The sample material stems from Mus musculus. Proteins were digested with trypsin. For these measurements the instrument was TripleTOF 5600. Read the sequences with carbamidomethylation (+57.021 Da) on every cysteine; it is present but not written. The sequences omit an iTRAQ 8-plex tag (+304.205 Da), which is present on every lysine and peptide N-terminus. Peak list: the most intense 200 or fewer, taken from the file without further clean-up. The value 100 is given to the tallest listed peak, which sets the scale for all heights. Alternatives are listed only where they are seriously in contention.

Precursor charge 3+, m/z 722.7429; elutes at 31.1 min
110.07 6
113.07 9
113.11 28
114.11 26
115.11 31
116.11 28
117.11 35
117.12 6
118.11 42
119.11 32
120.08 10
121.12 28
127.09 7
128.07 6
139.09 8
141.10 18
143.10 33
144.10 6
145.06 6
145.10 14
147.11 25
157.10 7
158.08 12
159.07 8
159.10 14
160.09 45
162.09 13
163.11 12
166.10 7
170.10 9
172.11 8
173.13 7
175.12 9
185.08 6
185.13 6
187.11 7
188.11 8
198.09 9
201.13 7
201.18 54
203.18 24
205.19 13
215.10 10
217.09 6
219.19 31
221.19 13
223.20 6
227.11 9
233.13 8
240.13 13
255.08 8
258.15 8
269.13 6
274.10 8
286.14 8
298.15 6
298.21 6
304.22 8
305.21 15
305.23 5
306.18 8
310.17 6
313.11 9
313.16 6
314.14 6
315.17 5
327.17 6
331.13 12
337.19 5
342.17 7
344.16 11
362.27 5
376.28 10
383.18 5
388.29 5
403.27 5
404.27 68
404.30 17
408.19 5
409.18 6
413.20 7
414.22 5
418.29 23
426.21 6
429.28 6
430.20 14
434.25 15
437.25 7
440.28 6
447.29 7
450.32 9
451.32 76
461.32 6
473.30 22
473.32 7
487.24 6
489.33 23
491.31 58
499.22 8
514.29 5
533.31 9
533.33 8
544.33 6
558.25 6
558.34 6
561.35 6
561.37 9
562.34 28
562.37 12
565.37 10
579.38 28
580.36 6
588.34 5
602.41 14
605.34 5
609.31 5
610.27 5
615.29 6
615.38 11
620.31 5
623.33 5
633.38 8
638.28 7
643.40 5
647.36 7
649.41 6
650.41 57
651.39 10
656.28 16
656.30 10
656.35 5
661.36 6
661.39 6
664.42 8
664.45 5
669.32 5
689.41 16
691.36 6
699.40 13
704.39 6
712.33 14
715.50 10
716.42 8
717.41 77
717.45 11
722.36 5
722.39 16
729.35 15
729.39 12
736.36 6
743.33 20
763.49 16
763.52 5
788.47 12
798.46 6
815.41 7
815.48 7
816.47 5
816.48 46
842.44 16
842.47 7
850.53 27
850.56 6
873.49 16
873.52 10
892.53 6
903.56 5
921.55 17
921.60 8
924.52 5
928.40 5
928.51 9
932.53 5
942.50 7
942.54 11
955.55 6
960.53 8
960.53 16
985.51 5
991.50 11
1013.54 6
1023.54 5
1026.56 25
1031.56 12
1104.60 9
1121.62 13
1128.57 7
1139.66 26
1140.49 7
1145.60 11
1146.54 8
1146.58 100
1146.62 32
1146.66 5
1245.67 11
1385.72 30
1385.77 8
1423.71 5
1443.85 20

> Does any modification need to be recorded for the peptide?
No, none.

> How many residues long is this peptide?
16 residues long.

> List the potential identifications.
VSPEVGSADVASIAQK 0.99

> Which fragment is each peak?
b9 at 1146.58, b4 at 717.41, y1 at 451.32, b1 at 404.27, b2 at 491.31, y3 at 650.41, b5 at 816.48, reporter at 118.11, reporter at 117.11, reporter at 119.11, reporter at 115.11, b12-H2O at 1385.72, reporter at 116.11, reporter at 121.12, y2 at 579.38, y2-NH3 at 562.34, reporter at 113.11, y5 at 850.53, reporter at 114.11, b2-H2O at 473.30, y6 at 921.55, y4 at 763.49, b6 at 873.49, b7 at 960.53, a4 at 689.41, internal VAS-H2O at 240.13, b4-H2O at 699.40, b8 at 1031.56, b10 at 1245.67, internal DV at 215.10, a1 at 376.28, internal VAS at 258.15, y3-NH3 at 633.38, internal SA at 159.07, internal SAD at 274.10, internal EVG at 286.14, y12-H2O^2+ at 716.42, internal VG at 157.10, internal DV-CO at 187.11, internal SPEV at 413.20, y10^2+ at 647.36, b9-H2O at 1128.57, internal GS at 145.06, b8-H2O at 1013.54, b5-H2O at 798.46, y6-H2O at 903.56, a7 at 932.53, internal VGSA at 315.17

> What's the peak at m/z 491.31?
m/z 491.31 represents b2, namely the first 2 residues (VS), charge 1+.

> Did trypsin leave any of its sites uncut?
Zero missed sites.